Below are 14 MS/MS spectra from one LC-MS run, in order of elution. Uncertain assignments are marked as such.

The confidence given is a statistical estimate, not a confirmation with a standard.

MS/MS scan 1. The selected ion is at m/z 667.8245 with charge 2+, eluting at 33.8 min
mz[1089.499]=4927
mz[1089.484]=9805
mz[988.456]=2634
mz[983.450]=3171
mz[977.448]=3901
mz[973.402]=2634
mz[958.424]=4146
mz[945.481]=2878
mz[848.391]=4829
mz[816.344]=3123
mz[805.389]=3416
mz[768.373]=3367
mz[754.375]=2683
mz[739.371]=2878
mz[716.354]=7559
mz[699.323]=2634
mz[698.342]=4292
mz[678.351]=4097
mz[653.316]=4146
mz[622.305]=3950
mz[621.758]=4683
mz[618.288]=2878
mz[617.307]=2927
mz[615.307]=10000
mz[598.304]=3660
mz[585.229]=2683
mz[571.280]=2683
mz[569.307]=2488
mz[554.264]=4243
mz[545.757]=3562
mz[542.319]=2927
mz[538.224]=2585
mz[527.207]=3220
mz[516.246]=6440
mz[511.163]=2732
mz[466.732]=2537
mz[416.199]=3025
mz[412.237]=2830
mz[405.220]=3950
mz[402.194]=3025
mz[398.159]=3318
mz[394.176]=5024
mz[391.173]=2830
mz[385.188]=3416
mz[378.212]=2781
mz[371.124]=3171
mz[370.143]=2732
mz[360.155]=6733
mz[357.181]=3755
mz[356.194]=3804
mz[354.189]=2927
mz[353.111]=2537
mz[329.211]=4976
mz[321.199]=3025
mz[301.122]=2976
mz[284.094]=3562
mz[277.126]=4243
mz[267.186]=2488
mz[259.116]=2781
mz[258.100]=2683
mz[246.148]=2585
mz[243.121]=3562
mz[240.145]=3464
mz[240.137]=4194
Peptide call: SGNEKVTMQNLN, probability 60%
Precursor neutral mass: 1333.634 Da
Peak labels: [(246.148, "y2"), (516.246, "b5"), (615.307, "b6"), (716.354, "b7"), (1089.499, "b10"), (370.143, "b4-H2O"), (371.124, "b4-NH3"), (698.342, "b7-H2O"), (699.323, "b7-NH3"), (958.424, "b9-NH3"), (356.194, "internal-QNL")]

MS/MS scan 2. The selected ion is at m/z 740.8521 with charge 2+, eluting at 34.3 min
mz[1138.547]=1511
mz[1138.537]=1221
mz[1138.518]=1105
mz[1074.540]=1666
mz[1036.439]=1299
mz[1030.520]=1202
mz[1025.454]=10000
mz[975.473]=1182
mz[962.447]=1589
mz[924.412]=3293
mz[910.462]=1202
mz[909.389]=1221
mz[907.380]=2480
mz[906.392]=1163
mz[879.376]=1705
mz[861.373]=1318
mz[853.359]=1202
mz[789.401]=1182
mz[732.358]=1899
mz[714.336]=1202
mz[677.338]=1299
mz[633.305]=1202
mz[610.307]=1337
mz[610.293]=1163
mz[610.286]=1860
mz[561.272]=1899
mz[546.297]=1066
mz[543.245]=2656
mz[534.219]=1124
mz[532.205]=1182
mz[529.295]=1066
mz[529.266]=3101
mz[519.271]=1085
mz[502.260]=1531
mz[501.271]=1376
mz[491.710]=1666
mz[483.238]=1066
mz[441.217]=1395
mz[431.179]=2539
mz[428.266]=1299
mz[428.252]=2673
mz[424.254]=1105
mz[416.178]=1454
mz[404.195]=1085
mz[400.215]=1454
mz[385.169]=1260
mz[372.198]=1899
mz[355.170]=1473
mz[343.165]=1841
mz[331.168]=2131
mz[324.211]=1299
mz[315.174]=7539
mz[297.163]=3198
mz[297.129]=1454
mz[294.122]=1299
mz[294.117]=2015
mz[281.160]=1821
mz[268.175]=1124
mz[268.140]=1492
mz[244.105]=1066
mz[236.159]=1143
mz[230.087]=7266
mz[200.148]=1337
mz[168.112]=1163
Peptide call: DGGILTANEKSTM[Oxidation]Q, probability 90%
Chemical formula: C59H101N17O25S; Intensity explained: 28%; Bond coverage: 6 of 13; Precursor neutral mass: 1479.690 Da; Order not fixed by the main ion series: D1-I4, N8-E9, K10-T12, M13-Q14
Peak labels: [(294.117, "y2"), (610.286, "y5"), (853.359, "y7"), (924.412, "y8"), (1025.454, "y9"), (1138.537, "y10"), (343.165, "b4"), (906.392, "y8-H2O"), (907.380, "y8-NH3"), (1074.540, "y10-CH4SO"), (561.272, "y10-NH3²⁺"), (610.307, "b7-H2O"), (400.215, "internal-LTAN"), (416.178, "internal-TANE")]

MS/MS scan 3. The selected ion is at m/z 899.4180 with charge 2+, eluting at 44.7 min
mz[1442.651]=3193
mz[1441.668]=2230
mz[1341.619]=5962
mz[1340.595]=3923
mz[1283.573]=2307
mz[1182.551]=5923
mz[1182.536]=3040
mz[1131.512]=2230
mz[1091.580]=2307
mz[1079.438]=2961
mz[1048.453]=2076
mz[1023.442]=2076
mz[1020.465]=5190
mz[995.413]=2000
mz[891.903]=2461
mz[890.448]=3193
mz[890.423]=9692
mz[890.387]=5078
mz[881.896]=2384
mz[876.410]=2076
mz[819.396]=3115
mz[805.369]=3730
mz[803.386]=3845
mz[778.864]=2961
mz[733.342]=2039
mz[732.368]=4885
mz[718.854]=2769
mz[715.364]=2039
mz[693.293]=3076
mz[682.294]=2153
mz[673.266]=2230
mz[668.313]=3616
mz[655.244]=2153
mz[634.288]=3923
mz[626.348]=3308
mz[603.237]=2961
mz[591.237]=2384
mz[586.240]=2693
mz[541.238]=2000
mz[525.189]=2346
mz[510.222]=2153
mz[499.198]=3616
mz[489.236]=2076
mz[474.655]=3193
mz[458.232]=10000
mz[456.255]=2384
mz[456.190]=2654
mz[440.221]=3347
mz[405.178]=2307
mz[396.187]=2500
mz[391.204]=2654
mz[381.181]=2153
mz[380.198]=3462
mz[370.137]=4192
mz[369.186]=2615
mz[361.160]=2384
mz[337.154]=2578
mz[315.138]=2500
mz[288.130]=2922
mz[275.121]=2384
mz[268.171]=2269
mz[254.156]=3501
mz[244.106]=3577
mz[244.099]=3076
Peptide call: DGALTGTYESAVGNAESR, probability 90%
Chemical formula: C73H116N22O31; Intensity explained: 26%; Bond coverage: 7 of 17; Precursor neutral mass: 1796.821 Da; Order not fixed by the main ion series: D1-L4, Y8-E9, V12-R18
Peak labels: [(732.368, "y7"), (803.386, "y8"), (890.423, "y9"), (1182.536, "y11"), (1283.573, "y12"), (1340.595, "y13"), (1441.668, "y14"), (458.232, "b5"), (995.413, "b10"), (440.221, "b5-H2O"), (890.387, "b9-H2O"), (1048.453, "b11-H2O")]

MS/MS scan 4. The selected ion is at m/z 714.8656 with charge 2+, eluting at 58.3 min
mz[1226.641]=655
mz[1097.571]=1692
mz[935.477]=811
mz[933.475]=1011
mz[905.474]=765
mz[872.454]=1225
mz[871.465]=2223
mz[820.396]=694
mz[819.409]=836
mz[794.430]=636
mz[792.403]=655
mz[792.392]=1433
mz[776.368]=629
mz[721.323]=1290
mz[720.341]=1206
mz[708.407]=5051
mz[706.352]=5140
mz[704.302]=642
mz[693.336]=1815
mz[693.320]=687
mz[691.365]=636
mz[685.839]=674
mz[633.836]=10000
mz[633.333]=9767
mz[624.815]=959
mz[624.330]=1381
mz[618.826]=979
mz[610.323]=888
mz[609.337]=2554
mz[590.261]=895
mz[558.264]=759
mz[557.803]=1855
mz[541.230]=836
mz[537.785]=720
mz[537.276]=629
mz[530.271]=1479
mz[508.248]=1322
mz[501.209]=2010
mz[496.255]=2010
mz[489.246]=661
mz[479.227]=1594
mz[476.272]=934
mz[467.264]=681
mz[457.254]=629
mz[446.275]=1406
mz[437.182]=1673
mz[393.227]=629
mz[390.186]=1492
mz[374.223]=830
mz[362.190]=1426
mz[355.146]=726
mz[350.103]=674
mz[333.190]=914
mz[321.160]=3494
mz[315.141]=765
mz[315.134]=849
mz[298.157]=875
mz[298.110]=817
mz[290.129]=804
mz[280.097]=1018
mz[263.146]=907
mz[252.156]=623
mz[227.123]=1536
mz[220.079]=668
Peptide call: NAESRYVLTGRY, probability 99%
Chemical formula: C62H97N19O20; Intensity explained: 41%; Bond coverage: 6 of 11; Precursor neutral mass: 1427.717 Da; Order not fixed by the main ion series: N1-E3, S4-R5, T9-R11
Peak labels: [(496.255, "y4"), (609.337, "y5"), (708.407, "y6"), (871.465, "y7"), (557.803, "y9²⁺"), (315.134, "b3"), (558.264, "b5"), (721.323, "b6"), (820.396, "b7"), (933.475, "b8"), (624.330, "b11²⁺"), (321.160, "y2-NH3"), (479.227, "y4-NH3"), (691.365, "y6-NH3"), (1097.571, "y9-NH3"), (1226.641, "y10-NH3"), (541.230, "b5-NH3"), (704.302, "b6-NH3"), (537.276, "b10-H2O²⁺"), (530.271, "a5"), (693.336, "a6"), (792.403, "a7"), (706.352, "precursor-NH3²⁺")]

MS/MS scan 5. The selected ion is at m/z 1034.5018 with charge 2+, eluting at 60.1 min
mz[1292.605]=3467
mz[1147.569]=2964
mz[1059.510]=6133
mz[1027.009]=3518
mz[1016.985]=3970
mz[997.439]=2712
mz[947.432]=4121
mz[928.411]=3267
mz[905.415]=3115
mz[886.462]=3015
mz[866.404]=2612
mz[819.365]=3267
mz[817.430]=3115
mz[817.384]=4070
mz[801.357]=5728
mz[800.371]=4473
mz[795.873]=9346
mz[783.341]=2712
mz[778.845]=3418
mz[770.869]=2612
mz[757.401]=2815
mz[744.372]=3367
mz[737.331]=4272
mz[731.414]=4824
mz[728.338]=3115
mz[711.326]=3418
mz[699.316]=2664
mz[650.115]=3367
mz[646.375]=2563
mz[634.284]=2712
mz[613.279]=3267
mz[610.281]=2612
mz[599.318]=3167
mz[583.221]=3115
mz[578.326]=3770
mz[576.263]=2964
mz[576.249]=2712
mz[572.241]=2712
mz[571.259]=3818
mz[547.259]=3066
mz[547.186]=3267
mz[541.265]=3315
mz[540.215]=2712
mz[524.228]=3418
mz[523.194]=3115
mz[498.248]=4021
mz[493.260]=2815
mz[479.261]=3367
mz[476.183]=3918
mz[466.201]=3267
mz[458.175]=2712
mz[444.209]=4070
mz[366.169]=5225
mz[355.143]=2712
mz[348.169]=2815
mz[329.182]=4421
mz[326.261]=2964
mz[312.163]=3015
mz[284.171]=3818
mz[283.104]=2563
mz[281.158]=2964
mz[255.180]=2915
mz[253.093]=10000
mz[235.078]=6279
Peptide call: ELSQMQTQISETNVILSM[Oxidation], probability 60%
Precursor neutral mass: 2066.989 Da
Peak labels: [(366.169, "y3"), (479.261, "y4"), (578.326, "y5"), (1059.510, "b9"), (235.078, "y2-H2O"), (905.415, "y8-NH3"), (571.259, "b5-H2O"), (572.241, "b5-NH3"), (699.316, "b6-H2O"), (800.371, "b7-H2O"), (801.357, "b7-NH3"), (928.411, "b8-H2O"), (329.182, "internal-LSQ"), (444.209, "internal-ETNV")]

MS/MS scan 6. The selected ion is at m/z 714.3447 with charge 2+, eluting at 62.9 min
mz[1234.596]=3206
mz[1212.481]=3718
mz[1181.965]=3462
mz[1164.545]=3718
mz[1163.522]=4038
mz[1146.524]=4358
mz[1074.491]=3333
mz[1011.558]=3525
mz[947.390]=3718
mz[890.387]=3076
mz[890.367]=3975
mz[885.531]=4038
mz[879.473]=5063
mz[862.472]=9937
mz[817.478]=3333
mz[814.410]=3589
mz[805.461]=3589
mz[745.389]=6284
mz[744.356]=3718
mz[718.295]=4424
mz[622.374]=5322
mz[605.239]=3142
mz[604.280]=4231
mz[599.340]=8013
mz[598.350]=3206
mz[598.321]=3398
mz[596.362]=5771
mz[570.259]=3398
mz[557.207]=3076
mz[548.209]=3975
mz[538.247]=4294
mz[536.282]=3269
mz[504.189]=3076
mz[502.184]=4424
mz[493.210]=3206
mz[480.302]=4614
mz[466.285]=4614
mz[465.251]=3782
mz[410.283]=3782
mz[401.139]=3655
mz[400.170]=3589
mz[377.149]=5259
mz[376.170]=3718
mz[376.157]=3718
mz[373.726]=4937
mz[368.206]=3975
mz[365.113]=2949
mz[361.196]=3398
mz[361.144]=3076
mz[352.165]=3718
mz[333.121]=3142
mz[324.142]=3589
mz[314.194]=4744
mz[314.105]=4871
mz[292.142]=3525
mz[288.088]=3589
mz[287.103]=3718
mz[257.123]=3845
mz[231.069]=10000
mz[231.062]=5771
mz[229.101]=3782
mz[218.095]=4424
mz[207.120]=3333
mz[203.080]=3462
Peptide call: DDTSFGGNLGKAVF, probability 60%
Precursor neutral mass: 1426.675 Da
Peak labels: [(805.461, "y8"), (862.472, "y9"), (231.062, "b2"), (1163.522, "b12"), (548.209, "b5-H2O"), (890.367, "b9-NH3"), (947.390, "b10-NH3"), (1074.491, "b11-H2O"), (538.247, "b11-NH3²⁺"), (1146.524, "b12-NH3")]

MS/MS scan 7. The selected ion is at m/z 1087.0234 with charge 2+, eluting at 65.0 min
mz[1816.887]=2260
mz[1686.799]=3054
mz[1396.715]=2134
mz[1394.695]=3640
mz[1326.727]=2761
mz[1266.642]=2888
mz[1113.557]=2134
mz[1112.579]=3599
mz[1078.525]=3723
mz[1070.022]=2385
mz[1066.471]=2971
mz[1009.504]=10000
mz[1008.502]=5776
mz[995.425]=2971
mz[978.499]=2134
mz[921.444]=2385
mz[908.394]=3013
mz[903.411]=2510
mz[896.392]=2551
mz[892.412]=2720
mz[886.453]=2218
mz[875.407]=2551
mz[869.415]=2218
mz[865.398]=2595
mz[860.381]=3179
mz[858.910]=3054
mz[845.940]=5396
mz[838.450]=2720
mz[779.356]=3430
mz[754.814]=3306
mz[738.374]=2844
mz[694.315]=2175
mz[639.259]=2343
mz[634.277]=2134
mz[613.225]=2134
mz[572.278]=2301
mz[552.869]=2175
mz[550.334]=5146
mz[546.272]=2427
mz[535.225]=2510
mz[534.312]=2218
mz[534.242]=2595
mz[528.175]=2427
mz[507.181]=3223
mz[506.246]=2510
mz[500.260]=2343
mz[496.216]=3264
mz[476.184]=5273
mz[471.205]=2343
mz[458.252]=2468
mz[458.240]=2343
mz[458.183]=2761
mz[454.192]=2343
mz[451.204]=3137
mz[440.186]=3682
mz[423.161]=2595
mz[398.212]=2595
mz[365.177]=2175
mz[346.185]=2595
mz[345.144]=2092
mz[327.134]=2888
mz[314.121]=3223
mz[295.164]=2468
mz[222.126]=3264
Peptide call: DGALTGTYESAVGNAESRYVL, probability 40%
Precursor neutral mass: 2172.032 Da
Peak labels: [(550.334, "y4"), (1008.502, "y9"), (1394.695, "y13"), (1816.887, "y17"), (779.356, "b8"), (908.394, "b9"), (995.425, "b10"), (1066.471, "b11"), (1078.525, "precursor-NH3²⁺")]

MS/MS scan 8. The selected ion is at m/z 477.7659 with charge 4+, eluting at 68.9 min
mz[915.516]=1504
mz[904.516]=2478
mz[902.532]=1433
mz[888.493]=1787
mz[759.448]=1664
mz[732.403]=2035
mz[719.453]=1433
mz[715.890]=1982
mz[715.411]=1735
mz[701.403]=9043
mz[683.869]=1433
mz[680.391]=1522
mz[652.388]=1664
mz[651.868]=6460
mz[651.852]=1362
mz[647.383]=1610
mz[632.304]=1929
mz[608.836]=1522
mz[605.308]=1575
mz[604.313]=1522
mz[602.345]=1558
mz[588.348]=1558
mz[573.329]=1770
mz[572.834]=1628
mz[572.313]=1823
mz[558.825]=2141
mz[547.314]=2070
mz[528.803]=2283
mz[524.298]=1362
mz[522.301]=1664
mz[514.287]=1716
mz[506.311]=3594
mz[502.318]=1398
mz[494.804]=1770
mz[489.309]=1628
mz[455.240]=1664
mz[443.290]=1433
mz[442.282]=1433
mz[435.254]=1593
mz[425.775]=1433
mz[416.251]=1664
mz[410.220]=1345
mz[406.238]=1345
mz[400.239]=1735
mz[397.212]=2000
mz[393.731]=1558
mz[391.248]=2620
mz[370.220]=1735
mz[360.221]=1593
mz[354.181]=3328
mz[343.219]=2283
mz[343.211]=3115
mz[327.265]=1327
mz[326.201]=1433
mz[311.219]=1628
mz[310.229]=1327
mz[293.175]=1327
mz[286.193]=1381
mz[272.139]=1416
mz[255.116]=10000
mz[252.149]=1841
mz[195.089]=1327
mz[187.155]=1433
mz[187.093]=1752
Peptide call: DRVVTKSTRTWVLPSY, probability 60%
Precursor neutral mass: 1907.034 Da
Peak labels: [(605.308, "y10²⁺"), (272.139, "b2"), (393.731, "b7²⁺"), (522.301, "b9²⁺"), (572.834, "b10²⁺"), (715.411, "b12²⁺"), (547.314, "b14³⁺"), (888.493, "y15-NH3²⁺"), (255.116, "b2-NH3"), (354.181, "b3-NH3"), (435.254, "b8-H2O²⁺"), (343.211, "a3")]

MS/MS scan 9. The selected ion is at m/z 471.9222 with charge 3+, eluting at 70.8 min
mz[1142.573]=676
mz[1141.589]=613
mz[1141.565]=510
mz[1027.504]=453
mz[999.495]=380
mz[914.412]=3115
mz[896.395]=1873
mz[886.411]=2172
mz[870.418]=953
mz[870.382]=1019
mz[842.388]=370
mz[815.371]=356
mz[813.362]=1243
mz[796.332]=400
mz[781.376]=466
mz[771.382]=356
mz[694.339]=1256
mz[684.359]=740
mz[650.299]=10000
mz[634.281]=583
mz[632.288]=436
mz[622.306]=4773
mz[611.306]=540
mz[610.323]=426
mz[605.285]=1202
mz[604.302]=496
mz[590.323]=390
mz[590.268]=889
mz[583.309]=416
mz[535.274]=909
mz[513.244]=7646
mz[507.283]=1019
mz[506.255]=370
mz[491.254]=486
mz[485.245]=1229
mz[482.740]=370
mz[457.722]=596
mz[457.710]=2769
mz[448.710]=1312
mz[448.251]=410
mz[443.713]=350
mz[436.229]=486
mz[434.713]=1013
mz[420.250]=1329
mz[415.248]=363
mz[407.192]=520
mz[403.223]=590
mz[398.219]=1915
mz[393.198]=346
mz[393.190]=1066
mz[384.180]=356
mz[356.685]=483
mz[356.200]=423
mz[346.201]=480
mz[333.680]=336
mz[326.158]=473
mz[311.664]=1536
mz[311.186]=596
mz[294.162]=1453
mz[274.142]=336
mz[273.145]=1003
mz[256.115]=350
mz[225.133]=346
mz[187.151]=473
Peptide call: DSGPRHYTIAALL, probability 75%
Precursor neutral mass: 1412.745 Da
Peak labels: [(513.244, "b5"), (650.299, "b6"), (813.362, "b7"), (407.192, "b7²⁺"), (914.412, "b8"), (457.710, "b8²⁺"), (1027.504, "b9"), (632.288, "b6-H2O"), (796.332, "b7-NH3"), (896.395, "b8-H2O"), (448.710, "b8-H2O²⁺"), (485.245, "a5"), (622.306, "a6"), (311.186, "internal-GPR"), (398.219, "internal-SGPR")]

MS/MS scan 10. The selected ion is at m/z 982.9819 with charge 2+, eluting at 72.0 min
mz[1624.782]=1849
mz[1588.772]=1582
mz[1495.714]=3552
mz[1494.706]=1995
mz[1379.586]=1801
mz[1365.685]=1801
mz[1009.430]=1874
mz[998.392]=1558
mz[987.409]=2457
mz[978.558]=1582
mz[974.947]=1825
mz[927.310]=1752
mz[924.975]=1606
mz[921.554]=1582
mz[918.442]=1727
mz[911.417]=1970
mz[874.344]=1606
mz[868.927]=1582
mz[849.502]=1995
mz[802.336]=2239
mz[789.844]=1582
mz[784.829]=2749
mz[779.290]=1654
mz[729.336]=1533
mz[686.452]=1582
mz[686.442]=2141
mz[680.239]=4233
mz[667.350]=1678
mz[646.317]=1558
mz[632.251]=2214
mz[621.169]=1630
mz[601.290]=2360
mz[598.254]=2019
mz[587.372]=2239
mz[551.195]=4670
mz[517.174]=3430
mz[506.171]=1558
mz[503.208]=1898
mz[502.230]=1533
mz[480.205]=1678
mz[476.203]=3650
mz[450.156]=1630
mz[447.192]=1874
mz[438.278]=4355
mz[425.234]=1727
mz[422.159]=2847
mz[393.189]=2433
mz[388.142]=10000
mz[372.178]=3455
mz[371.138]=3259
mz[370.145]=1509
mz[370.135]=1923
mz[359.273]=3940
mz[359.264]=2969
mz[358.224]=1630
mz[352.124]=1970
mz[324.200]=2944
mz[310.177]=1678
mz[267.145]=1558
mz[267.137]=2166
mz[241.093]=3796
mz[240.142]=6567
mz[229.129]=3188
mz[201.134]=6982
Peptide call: EVLEEEEEEYVVEKVL, probability 90%
Chemical formula: C87H137N17O34; Intensity explained: 15%; Bond coverage: 9 of 15; Precursor neutral mass: 1963.949 Da; Order not fixed by the main ion series: E1-V2, L3-E4, V12-E13, K14-L16
Peak labels: [(359.264, "y3"), (587.372, "y5"), (686.442, "y6"), (849.502, "y7"), (978.558, "y8"), (1365.685, "y11"), (1494.706, "y12"), (868.927, "y14²⁺"), (729.336, "b6"), (987.409, "b8"), (1495.714, "y12 M+1")]

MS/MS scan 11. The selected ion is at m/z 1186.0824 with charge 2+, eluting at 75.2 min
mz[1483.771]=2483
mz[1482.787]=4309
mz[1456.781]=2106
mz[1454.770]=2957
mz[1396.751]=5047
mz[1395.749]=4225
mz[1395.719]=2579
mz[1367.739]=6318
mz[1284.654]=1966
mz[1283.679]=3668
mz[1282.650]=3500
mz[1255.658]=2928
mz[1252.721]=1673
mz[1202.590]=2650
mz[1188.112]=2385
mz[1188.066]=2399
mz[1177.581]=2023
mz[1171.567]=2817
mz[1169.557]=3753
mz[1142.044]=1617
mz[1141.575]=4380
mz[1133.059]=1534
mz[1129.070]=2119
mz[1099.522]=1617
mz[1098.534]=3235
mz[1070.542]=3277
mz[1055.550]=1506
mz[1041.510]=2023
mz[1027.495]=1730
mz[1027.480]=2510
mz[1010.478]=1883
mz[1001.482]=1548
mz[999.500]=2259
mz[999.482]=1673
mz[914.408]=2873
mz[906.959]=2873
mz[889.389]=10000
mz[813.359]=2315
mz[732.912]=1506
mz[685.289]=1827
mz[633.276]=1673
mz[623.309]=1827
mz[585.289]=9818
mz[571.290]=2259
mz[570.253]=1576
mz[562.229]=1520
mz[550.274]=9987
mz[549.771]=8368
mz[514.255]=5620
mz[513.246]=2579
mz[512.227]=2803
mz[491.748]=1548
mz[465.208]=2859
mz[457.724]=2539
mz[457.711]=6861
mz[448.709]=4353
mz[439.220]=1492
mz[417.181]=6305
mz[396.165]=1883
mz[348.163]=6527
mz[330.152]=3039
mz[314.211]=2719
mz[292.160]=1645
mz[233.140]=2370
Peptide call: DSGPRHYTIAALLSPYSYSTTA, probability 90%
Chemical formula: C106H159N27O35; Intensity explained: 41%; Bond coverage: 10 of 21; Precursor neutral mass: 2370.150 Da; Order not fixed by the main ion series: D1-R5, H6-Y7, P15-T21
Peak labels: [(889.389, "y8"), (1202.590, "y11"), (513.246, "b5"), (813.359, "b7"), (914.408, "b8"), (1027.495, "b9"), (1098.534, "b10"), (1169.557, "b11"), (585.289, "b11²⁺"), (1282.650, "b12"), (1395.749, "b13"), (1482.787, "b14"), (1141.575, "b21²⁺"), (999.500, "y18-NH3²⁺"), (633.276, "b6-NH3"), (1010.478, "b9-NH3"), (906.959, "b17-NH3²⁺"), (1133.059, "b21-NH3²⁺"), (1070.542, "a10"), (1367.739, "a13"), (1454.770, "a14"), (1177.581, "precursor-NH3²⁺"), (1396.751, "b13 M+1")]

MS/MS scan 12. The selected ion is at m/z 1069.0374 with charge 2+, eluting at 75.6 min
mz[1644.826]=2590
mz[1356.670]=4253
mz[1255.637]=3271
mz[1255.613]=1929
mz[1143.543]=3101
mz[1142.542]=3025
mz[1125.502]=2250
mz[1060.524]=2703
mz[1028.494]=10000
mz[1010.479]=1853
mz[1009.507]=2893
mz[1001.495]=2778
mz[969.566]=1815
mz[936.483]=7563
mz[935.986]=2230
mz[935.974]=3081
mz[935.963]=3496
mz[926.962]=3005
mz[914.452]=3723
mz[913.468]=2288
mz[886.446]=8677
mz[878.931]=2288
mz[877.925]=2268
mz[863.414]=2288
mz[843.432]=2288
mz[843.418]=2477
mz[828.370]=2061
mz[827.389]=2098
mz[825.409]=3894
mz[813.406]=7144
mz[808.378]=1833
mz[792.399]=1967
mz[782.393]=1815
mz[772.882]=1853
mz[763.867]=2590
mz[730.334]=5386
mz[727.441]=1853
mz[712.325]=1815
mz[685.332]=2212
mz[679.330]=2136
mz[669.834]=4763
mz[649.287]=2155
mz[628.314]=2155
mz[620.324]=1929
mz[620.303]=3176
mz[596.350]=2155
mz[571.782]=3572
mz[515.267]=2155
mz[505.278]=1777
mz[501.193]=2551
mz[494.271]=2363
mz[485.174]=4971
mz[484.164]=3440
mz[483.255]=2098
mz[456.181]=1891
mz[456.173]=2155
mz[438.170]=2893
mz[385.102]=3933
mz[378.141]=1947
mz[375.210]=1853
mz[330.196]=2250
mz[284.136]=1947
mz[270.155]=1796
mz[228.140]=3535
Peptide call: DNN[Deamidated]GVKTIANNLTSTVQVFT, probability 50% or DN[Deamidated]NGVKTIANNLTSTVQVFT, probability 45%
Too few site-determining ions to place the modification firmly.
Precursor neutral mass: 2136.060 Da
Peak labels under the best match: [(501.193, "b5"), (730.334, "b7"), (843.418, "b8"), (914.452, "b9"), (1028.494, "b10"), (1142.542, "b11"), (571.782, "b11²⁺"), (1255.637, "b12"), (628.314, "b12²⁺"), (1356.670, "b13"), (772.882, "b15²⁺"), (886.446, "b17²⁺"), (935.974, "b18²⁺"), (1009.507, "b19²⁺"), (385.102, "b4-NH3"), (484.164, "b5-NH3"), (712.325, "b7-H2O"), (825.409, "b8-H2O"), (1010.479, "b10-H2O"), (1125.502, "b11-NH3"), (669.834, "b13-H2O²⁺"), (763.867, "b15-H2O²⁺"), (813.406, "b16-H2O²⁺"), (877.925, "b17-NH3²⁺"), (926.962, "b18-H2O²⁺"), (1060.524, "precursor-NH3²⁺"), (1143.543, "b11 M+1")]

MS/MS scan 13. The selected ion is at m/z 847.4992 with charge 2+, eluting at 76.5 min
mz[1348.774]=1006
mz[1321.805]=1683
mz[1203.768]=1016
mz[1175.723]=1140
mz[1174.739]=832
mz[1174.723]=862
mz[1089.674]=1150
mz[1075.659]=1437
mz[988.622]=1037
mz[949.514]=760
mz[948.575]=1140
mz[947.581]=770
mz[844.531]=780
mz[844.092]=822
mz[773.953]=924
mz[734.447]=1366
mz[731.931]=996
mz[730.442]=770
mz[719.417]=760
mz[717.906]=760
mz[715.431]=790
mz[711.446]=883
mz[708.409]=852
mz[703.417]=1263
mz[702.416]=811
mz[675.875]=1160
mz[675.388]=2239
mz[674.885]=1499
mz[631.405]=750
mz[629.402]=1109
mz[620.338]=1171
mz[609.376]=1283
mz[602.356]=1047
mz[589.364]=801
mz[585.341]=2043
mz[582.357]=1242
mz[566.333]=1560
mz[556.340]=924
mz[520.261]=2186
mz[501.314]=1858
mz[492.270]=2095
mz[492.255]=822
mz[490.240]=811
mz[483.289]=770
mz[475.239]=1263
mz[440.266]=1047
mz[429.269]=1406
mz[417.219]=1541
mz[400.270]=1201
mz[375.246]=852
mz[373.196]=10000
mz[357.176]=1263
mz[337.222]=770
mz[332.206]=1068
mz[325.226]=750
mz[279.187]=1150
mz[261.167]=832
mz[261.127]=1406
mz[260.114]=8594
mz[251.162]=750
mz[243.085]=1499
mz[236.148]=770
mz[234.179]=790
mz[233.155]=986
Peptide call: MQIFVKTLTGKTITL, probability 90%
Chemical formula: C78H136N18O21S; Intensity explained: 29%; Bond coverage: 5 of 14; Precursor neutral mass: 1692.984 Da; Order not fixed by the main ion series: M1-I3, T7-T12, I13-L15
Peak labels: [(947.581, "y9"), (1075.659, "y10"), (1174.739, "y11"), (1321.805, "y12"), (373.196, "b3"), (520.261, "b4"), (1348.774, "b12"), (674.885, "b12²⁺"), (429.269, "y4-H2O"), (715.431, "y7-H2O"), (243.085, "b2-NH3"), (675.388, "b12²⁺ M+1")]

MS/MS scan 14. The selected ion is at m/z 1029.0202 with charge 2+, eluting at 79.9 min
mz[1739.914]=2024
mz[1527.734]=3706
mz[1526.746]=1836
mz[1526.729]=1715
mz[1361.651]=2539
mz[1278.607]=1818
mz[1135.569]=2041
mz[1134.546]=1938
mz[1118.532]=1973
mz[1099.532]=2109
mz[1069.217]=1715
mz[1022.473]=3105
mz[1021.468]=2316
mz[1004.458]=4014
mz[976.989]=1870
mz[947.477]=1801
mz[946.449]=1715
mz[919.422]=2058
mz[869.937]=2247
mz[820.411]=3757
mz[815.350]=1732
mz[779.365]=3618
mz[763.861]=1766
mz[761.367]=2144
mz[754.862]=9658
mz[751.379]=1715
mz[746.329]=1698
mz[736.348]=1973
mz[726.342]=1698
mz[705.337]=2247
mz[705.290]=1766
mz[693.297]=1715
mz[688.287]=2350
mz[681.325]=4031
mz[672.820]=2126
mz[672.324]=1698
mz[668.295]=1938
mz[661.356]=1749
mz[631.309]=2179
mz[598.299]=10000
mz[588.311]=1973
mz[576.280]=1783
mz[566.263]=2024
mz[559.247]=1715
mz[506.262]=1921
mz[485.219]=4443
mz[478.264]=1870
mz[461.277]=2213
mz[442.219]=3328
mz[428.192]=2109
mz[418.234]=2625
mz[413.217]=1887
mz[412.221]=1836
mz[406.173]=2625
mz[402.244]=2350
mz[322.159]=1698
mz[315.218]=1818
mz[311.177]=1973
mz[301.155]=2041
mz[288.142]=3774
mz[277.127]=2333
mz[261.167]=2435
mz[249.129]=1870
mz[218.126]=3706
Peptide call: GITGTWYNQLGSTFIVTAGA, probability 90%
Chemical formula: C94H141N23O29; Intensity explained: 28%; Bond coverage: 6 of 19; Precursor neutral mass: 2056.026 Da; Order not fixed by the main ion series: G1-Y7, N8-Q9, G11-S12, T13-F14, V16-A20
Peak labels: [(418.234, "y5"), (779.365, "b7"), (1021.468, "b9"), (1134.546, "b10"), (1278.607, "b12"), (1526.729, "b14"), (301.155, "y4-H2O"), (311.177, "b4-H2O"), (412.221, "b5-H2O"), (598.299, "b6-H2O"), (761.367, "b7-H2O"), (1004.458, "b9-NH3"), (1361.651, "b13-H2O"), (751.379, "a7"), (406.173, "internal-YNQ"), (461.277, "internal-TFIV")]

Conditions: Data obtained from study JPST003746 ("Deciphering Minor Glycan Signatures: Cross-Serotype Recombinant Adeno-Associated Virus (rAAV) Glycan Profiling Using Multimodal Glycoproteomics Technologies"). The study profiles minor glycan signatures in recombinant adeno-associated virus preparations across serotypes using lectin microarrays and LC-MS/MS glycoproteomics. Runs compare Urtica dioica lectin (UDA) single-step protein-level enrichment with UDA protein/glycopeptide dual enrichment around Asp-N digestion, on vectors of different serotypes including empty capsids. Sample details: organism: adeno-associated virus (recombinant vector); strain: AAV serotype 5; material: purified recombinant AAV vector preparation. Enzymatic digestion was performed using Asp-N. Which instrument? timsTOF fleX MALDI-2.